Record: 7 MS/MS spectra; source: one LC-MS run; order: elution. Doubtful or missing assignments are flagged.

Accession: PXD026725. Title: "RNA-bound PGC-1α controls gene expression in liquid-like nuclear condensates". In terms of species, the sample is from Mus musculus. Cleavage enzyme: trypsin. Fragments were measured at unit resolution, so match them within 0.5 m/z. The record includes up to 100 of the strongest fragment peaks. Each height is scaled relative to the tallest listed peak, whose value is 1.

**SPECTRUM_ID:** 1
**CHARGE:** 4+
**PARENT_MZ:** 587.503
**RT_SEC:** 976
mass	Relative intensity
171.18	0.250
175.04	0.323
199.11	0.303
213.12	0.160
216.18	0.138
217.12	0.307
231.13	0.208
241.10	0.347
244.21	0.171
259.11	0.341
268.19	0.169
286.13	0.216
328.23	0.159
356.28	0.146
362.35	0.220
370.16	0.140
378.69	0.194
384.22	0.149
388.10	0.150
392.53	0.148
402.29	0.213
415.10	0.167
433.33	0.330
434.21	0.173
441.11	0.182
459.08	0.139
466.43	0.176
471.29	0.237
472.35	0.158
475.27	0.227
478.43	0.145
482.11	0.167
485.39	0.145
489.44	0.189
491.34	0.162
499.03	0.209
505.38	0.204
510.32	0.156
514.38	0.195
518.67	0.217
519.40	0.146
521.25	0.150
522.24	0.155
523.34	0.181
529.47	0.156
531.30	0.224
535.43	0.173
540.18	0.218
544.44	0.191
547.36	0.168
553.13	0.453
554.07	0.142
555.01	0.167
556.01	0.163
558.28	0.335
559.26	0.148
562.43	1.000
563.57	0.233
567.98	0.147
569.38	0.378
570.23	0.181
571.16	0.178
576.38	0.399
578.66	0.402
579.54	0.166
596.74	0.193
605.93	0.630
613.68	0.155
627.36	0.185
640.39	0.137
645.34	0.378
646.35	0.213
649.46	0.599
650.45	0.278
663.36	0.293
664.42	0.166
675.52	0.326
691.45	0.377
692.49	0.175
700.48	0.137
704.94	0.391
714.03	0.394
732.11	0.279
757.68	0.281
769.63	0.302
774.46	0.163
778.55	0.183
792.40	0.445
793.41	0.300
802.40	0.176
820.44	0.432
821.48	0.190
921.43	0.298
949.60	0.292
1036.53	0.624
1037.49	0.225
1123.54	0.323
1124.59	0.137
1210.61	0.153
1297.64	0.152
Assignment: KADSSSSEEESSSSEEEEASKK
Probability: 99%
Also possible: none in contention
Modifications: none
Molecular formula: C90H147N25O48
Residues the ladder does not order: K1-S4, S20-K22
Matched peaks: 362.35 is y3, 433.33 is y4, 562.43 is y5, 691.45 is y6, 820.44 is y7, 949.60 is y8, 475.27 is y8^2, 1036.53 is y9, 1123.54 is y10, 1210.61 is y11, 605.93 is y11^2, 1297.64 is y12, 649.46 is y12^2, 714.03 is y13^2, 778.55 is y14^2, 402.29 is b4, 576.38 is b6, 663.36 is b7, 792.40 is b8, 921.43 is b9, 569.38 is b11^2, 802.40 is y7-18, 384.22 is b4-18, 471.29 is b5-18, 558.28 is b6-18, 645.34 is b7-18, 563.57 is y5 isotope, 664.42 is b7 isotope, 692.49 is y6 isotope, 821.48 is y7 isotope, 1037.49 is y9 isotope, 1124.59 is y10 isotope

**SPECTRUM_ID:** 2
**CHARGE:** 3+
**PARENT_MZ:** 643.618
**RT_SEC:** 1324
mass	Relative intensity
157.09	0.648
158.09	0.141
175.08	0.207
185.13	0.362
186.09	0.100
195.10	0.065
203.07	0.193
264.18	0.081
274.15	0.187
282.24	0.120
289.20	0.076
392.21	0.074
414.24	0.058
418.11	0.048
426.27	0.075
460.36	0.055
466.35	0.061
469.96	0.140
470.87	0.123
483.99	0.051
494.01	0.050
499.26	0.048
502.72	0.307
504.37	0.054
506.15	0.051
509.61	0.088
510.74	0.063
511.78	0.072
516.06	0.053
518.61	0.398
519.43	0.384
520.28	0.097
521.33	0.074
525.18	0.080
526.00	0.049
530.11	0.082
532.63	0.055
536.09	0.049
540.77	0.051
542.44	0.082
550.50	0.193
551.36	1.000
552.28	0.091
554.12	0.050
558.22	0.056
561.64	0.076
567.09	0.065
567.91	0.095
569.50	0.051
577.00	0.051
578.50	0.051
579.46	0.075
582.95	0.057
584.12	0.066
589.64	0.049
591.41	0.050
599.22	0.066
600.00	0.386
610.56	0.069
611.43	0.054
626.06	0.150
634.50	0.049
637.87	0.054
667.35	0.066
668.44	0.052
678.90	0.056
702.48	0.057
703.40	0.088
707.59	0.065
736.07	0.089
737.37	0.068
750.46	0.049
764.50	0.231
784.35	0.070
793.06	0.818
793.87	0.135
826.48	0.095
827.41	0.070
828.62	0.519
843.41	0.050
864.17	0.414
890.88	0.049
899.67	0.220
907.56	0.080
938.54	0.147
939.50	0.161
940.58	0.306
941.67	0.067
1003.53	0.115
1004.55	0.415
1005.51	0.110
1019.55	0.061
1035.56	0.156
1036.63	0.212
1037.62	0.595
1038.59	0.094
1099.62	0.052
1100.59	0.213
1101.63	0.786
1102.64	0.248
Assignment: MAAAGGGGGGGRYYGGGNEGGR
Probability: 99%
Also possible: none in contention
Modifications: none
Molecular formula: C77H117N29O28S
Residues the ladder does not order: G9-Y14, G15-N18
Matched peaks: 175.08 is y1, 289.20 is y3, 418.11 is y4, 703.40 is y8, 678.90 is y14^2, 736.07 is y16^2, 764.50 is y17^2, 793.06 is y18^2, 828.62 is y19^2, 864.17 is y20^2, 899.67 is y21^2, 600.00 is y21^3, 203.07 is b2, 274.15 is b3, 157.09 is y1-18, 185.13 is b2-18

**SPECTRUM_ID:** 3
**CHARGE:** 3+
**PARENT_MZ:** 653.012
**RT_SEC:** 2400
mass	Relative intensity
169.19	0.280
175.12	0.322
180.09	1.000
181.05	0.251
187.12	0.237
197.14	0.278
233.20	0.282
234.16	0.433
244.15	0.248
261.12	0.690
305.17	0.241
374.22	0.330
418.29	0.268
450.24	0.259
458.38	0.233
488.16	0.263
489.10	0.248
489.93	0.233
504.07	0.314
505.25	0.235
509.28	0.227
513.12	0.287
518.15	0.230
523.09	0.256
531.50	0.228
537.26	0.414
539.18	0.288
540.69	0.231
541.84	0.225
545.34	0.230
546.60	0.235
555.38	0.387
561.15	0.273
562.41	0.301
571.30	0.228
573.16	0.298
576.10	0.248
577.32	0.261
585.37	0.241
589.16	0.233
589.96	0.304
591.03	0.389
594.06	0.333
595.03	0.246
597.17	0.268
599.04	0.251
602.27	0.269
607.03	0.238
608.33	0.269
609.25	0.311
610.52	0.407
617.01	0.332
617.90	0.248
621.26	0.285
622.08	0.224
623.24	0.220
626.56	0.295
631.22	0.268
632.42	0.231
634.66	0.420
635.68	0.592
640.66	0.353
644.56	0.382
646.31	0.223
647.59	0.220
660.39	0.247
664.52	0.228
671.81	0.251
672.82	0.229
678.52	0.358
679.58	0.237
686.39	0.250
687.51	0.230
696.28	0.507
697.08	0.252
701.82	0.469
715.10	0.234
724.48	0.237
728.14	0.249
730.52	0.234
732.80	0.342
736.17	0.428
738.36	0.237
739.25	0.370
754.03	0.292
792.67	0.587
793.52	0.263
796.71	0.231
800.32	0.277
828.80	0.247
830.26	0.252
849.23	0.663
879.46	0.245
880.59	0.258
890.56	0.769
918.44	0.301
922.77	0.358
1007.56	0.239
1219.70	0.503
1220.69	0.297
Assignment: IM(ox)ILNHPDKGGSPYLASK
Probability: 99%
Also possible: none in contention
Modifications: oxidation on M2
Molecular formula: C87H141N23O26S
Residues the ladder does not order: N5-H6, P7-D8, G10-S12, P13-Y14, S17-K18
Matched peaks: 234.16 is y2, 305.17 is y3, 418.29 is y4, 678.52 is y6, 879.46 is y9, 1007.56 is y10, 504.07 is y10^2, 1219.70 is y12, 610.52 is y12^2, 736.17 is y14^2, 792.67 is y15^2, 849.23 is y16^2, 922.77 is y17^2, 261.12 is b2, 374.22 is b3, 738.36 is b6, 640.66 is b12^2, 660.39 is y6-18, 233.20 is a2, 1220.69 is y12 isotope

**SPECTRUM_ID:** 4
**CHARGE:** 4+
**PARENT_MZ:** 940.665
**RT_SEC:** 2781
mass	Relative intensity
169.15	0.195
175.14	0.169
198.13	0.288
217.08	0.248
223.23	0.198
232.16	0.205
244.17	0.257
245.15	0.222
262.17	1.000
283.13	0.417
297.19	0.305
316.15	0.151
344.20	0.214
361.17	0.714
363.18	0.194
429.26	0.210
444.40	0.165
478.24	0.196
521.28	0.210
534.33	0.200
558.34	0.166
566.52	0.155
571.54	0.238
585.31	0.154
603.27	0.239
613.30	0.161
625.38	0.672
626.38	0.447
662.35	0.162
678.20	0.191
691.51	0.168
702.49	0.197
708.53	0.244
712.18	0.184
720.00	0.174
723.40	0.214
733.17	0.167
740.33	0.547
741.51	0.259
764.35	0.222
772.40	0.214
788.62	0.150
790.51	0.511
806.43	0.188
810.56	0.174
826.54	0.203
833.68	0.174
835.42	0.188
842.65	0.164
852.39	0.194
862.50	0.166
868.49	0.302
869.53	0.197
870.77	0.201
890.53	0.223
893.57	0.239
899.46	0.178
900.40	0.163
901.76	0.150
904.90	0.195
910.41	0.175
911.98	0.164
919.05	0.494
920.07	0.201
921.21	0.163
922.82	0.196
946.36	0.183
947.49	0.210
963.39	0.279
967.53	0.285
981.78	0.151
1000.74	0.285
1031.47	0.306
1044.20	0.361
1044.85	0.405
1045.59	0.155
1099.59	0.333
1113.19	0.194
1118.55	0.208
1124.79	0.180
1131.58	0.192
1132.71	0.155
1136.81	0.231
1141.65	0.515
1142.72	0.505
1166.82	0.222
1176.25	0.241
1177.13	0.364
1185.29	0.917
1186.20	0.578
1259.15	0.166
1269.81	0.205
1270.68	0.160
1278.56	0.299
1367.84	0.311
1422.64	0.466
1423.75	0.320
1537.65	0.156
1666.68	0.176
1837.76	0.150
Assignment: M(ox)NVC(cam)VSKQPAIM(ox)PGQSYGLEDGSC(cam)SYKDFSESR
Probability: 99%
Also possible: none in contention
Modifications: oxidation on M1, carbamidomethylation on C4, oxidation on M12 and carbamidomethylation on C24
Molecular formula: C156H243N43O57S4
Residues the ladder does not order: M1-V3, V5-K7, P9-A10, I11-M12, G14-Q15, G22-S23, S30-E31
Matched peaks: 175.14 is y1, 262.17 is y2, 478.24 is y4, 625.38 is y5, 740.33 is y6, 868.49 is y7, 1031.47 is y8, 1118.55 is y9, 1278.56 is y10, 1422.64 is y12, 1537.65 is y13, 1666.68 is y14, 890.53 is y15^2, 919.05 is y16^2, 1000.74 is y17^2, 1044.20 is y18^2, 1136.81 is y20^2, 1185.29 is y21^2, 790.51 is y21^3, 361.17 is b3, 521.28 is b4, 835.42 is b7, 963.39 is b8, 1131.58 is b10, 566.52 is b10^2, 603.27 is b5-17, 244.17 is y2-18 or b2-18, 741.51 is y6 isotope, 869.53 is y7 isotope, 1132.71 is b10 isotope, 1423.75 is y12 isotope

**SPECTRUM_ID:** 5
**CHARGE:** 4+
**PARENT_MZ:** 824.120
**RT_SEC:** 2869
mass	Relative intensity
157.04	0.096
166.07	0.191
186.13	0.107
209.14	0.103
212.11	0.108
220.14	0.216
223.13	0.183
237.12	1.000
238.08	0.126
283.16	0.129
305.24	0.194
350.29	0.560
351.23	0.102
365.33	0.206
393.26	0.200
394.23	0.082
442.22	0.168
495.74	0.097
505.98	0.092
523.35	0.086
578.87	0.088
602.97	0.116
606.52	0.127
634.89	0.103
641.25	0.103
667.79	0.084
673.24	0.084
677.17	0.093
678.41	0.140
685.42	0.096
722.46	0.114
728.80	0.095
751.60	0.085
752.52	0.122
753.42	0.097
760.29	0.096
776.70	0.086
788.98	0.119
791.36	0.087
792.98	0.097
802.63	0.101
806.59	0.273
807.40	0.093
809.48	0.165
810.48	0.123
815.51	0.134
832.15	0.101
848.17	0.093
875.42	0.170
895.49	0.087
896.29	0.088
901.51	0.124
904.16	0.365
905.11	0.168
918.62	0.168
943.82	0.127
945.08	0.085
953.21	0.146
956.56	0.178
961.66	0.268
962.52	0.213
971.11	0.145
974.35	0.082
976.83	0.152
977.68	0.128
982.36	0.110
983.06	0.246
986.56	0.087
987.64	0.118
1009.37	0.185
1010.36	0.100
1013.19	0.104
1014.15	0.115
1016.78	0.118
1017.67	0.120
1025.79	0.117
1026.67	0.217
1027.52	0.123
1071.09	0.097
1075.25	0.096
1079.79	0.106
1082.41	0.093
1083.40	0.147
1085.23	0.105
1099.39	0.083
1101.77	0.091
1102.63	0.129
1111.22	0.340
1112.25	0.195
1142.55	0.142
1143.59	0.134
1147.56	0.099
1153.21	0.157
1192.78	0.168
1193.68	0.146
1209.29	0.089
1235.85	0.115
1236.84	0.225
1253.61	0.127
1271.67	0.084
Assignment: QPAIMPGQSYGLEDGSC(cam)SYKDFSESRNNR
Probability: 90%
Also possible: none in contention
Modifications: carbamidomethylation on C17
Molecular formula: C137H209N41O50S2
Residues the ladder does not order: Q1-S9, L12-E13, S16-C17, S18-D21, F22-R29
Matched peaks: 1009.37 is y8, 875.42 is y14^2, 904.16 is y15^2, 961.66 is y16^2, 1082.41 is y18^2, 1111.22 is y19^2, 1192.78 is y20^2, 896.29 is b17^2, 209.14 is b2-17, 393.26 is b4-17, 1010.36 is y8 isotope

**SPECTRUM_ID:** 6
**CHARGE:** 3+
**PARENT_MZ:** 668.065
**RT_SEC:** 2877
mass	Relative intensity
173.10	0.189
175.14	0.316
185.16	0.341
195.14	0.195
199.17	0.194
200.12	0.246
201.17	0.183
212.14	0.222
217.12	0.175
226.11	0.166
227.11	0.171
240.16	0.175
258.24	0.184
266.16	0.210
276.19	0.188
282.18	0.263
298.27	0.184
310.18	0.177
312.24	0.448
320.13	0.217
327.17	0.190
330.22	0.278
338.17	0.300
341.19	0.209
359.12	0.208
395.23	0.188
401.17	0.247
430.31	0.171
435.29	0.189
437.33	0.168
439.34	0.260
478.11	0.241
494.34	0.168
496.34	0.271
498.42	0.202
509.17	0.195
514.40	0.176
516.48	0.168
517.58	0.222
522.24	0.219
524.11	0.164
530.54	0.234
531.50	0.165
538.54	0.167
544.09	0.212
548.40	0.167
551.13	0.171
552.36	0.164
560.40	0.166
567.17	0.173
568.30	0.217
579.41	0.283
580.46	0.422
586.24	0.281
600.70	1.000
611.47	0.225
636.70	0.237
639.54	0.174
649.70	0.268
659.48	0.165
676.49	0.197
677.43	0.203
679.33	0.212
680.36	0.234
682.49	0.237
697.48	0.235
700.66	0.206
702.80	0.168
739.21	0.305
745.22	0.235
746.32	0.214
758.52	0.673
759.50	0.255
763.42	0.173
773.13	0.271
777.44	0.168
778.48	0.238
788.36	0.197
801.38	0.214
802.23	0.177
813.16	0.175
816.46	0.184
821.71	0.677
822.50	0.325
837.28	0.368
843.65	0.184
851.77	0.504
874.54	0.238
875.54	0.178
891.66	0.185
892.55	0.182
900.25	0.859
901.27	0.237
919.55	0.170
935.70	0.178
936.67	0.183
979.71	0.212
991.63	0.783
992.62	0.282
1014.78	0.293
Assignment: DTLALLQKQPPQRPVAKV
Probability: 55%
Also possible: none in contention
Matched peaks: 991.63 is y9, 560.40 is y10^2, 837.28 is y15^2, 217.12 is b2, 330.22 is b3, 401.17 is b4, 514.40 is b5, 843.65 is b15^2, 312.24 is b3-18, 992.62 is y9 isotope

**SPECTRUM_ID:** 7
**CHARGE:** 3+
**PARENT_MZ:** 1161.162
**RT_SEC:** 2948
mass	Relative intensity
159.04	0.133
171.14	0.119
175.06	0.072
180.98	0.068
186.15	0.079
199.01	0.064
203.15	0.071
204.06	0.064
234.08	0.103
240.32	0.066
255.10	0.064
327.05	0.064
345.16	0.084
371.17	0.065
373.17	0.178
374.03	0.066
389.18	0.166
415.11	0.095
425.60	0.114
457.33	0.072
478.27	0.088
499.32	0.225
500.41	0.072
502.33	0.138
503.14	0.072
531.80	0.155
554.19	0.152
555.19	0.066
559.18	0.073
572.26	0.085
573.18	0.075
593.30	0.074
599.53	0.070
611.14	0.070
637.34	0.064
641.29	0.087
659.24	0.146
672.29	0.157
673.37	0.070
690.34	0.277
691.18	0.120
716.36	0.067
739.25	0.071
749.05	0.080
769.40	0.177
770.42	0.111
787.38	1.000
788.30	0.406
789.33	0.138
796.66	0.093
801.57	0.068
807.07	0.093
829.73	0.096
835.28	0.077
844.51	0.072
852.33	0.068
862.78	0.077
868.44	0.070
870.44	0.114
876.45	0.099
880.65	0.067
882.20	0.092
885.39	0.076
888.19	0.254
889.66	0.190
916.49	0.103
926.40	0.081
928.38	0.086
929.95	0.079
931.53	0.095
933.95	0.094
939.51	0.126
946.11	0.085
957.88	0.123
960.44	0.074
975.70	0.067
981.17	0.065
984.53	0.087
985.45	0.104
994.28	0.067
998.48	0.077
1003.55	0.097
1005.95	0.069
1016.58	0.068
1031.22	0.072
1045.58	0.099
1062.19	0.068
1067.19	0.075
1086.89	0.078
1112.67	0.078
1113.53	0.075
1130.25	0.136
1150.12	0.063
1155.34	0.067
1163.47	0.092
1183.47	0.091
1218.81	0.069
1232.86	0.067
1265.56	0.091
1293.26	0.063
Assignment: AVSDWIDEQEKGNSELSEAENM(ox)DTPPDDESK
Probability: 99%
Also possible: none in contention
Modifications: oxidation on M22
Molecular formula: C142H217N37O63S
Residues the ladder does not order: A1-V2, S3-D4, I6-E8, Q9-M22, D23-P25, D28-E29, S30-K31
Matched peaks: 234.08 is y2, 478.27 is y4, 593.30 is y5, 690.34 is y6, 1003.55 is y9, 502.33 is y9^2, 171.14 is b2, 373.17 is b4, 559.18 is b5, 916.49 is b8, 870.44 is y8-18, 985.45 is y9-18, 345.16 is y3-18 or a4, 672.29 is b6 or y6-18, 769.40 is b7-18 or y7-18, 787.38 is y7 or b7, 159.04 is imm(W), 691.18 is y6 isotope